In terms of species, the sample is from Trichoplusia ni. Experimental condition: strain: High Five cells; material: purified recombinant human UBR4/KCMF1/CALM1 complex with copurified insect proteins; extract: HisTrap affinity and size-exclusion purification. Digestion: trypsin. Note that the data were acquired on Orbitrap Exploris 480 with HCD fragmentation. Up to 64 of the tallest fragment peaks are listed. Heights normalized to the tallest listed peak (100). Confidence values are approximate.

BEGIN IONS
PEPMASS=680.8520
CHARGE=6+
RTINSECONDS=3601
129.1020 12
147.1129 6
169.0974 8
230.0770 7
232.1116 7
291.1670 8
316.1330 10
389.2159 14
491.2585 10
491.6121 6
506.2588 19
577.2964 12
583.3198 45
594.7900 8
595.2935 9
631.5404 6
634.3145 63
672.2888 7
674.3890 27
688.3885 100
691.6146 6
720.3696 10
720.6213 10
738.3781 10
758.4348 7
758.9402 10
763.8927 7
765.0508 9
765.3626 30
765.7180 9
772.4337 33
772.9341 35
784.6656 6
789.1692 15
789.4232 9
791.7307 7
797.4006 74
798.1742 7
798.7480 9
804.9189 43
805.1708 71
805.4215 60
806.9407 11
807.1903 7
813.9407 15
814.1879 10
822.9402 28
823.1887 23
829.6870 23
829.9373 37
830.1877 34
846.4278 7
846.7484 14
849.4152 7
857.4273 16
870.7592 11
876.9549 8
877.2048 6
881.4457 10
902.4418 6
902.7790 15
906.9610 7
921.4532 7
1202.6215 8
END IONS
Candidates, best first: {"EHRAPRPHLAPLPAM[Oxidation]PPPPERRQDDAPLGVMGAGSAGSK": "probable"}
Modified residues: oxidation on M15; Elemental formula: C175H283N57O52S2; Calculated monoisotopic mass: 4079.0694 Da; Matched intensity: 45%; Bonds covered: 15 of 38; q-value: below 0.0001; Protein match: Ataxin-2-like protein (LOC113495904, A0A7E5VQT9); Residues: 313-351; Protein's organism: Trichoplusia ni; Neutral mass: 4079.068 Da; Order taken from the database: E1-H8, L9-A10, P11-L12, P17-D25, A26-L28, G29-V30, G34-A36, G37-S38
Fragment matches: [(129.1020, "y1-H2O"), (147.1129, "y1"), (291.1670, "y3"), (316.1330, "int. PAM[Oxidation]"), (389.2159, "b10 3+"), (491.2585, "b8 2+"), (491.6121, "b13 3+"), (506.2588, "y6"), (577.2964, "y7"), (583.3198, "b10 2+"), (634.3145, "y8"), (688.3885, "b12 2+"), (765.0508, "y23 3+"), (765.3626, "y9"), (772.4337, "b14 2+"), (772.9341, "b14 2+ M+1"), (797.4006, "y24 3+"), (902.4418, "y27 3+"), (902.7790, "y27 3+ M+1"), (921.4532, "y11"), (1202.6215, "y14")]